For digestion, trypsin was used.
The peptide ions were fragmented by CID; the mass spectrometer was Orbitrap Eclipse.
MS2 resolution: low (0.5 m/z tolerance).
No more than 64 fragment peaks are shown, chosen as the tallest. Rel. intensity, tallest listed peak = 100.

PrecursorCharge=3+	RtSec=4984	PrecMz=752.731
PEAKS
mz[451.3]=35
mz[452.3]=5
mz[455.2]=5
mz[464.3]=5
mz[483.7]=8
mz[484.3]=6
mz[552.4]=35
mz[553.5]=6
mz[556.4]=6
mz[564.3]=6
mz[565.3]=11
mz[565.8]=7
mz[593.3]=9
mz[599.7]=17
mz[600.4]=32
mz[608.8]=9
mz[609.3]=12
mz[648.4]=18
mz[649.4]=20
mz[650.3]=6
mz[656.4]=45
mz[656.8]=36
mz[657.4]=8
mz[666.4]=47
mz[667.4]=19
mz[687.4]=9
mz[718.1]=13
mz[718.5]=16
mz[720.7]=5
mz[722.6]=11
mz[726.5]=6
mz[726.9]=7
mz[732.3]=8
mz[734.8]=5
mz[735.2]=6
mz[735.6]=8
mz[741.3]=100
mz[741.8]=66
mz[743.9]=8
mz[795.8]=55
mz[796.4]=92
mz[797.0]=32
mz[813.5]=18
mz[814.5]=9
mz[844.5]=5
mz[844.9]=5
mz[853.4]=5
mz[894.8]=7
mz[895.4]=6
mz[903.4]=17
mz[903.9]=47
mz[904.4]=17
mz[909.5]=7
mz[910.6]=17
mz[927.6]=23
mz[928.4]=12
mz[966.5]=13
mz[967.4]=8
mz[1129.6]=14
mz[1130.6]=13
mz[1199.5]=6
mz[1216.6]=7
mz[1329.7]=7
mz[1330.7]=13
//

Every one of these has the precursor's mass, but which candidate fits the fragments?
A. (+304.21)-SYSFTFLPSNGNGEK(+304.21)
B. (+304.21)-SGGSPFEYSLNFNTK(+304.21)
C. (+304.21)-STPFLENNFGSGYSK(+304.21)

Candidate B. b and y ions matched: 3 for A, 13 for B and 1 for C.

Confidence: 99%
Assigned peaks: y1 at 451.3 | y1+i at 452.3 | y5^2 at 464.3 | b7^2 at 483.7 | y2 at 552.4 | y2+i at 553.5 | y7^2 at 564.3 | b8^2 at 565.3 | b4 at 593.3 | b9-H2O^2 at 599.7 | b9^2 at 608.8 | y3-H2O at 648.4 | y3-NH3 at 649.4 | y3-NH3+i at 650.3 | b10-H2O^2 at 656.4 | y3 at 666.4 | y3+i at 667.4 | b11^2 at 722.6 | b12^2 at 796.4 | y4 at 813.5 | y4+i at 814.5 | b14^2 at 903.9 | y5-H2O at 909.5 | y5-NH3 at 910.6 | y5 at 927.6 | y5+i at 928.4 | b7 at 966.5 | b7+i at 967.4 | b8 at 1129.6 | b9 at 1216.6 | b10 at 1329.7